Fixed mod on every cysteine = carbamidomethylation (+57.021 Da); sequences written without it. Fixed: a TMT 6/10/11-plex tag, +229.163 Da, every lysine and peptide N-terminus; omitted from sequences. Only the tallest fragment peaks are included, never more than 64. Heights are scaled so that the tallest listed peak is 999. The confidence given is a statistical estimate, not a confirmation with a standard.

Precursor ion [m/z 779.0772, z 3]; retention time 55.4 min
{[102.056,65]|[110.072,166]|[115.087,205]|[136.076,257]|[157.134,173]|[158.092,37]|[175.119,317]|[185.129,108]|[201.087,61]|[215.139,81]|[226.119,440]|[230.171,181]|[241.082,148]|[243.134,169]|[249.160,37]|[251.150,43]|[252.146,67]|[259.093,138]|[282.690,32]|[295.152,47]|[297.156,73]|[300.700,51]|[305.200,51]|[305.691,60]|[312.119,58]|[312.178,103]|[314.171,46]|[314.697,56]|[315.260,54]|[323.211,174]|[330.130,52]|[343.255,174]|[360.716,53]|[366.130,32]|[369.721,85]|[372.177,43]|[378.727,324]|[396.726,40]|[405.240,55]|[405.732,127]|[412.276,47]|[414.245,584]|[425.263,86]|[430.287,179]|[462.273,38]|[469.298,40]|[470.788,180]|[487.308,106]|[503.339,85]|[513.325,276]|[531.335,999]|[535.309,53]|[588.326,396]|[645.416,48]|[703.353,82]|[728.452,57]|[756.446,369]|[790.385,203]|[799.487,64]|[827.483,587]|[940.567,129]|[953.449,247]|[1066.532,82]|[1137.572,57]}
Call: ISTPQALEEALYSDYLHR
Confidence: firm, 99%
Formula: C102[13C]4H164N25[15N]O33; Monoisotopic mass: 2334.2059 Da; Precursor mass error: +1.7 ppm; Bonds covered: 15 of 17; Organism: Mus musculus
Assignments:
y1	175.12
y2	312.18
y3	425.26
y4	588.33
y5	703.35
y6	790.39
y7	953.45
y8	1066.53
y9	1137.57
b1	343.26
b2	430.29
b3	531.34
b5	756.45
b6	827.48
b7	940.57
y1-NH3	158.09
y2-NH3	295.15
b2-H2O	412.28
b3-H2O	513.33
a1	315.26
a3	503.34
a5	728.45
a6	799.49
internal AL-CO	157.13
internal AL	185.13
internal EA	201.09
internal LE-CO	215.14
internal PQ	226.12
internal EE-H2O	241.08
internal LE	243.13
internal LH	251.15
internal EE	259.09
internal PQA	297.16
internal EEA-H2O	312.12
internal ALE	314.17
internal EEA	330.13
internal YSD	366.13
internal LEE	372.18
immonium E	102.06
immonium H	110.07
immonium Y	136.08
intact tag	230.17

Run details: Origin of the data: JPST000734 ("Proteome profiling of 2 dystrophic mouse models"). Organism of origin: Mus musculus. Sample conditions: strain: C57BL/6 background; material: tibialis anterior muscle; health: mixed: healthy and Duchenne muscular dystrophy models; time: 80 weeks of age; multiplexed genotypes: wild type, mdx, mdx52 (3 mice each); fraction: IEF fraction 62. The protease used was trypsin. The measurements used Q Exactive as the mass spectrometer and HCD for fragmentation.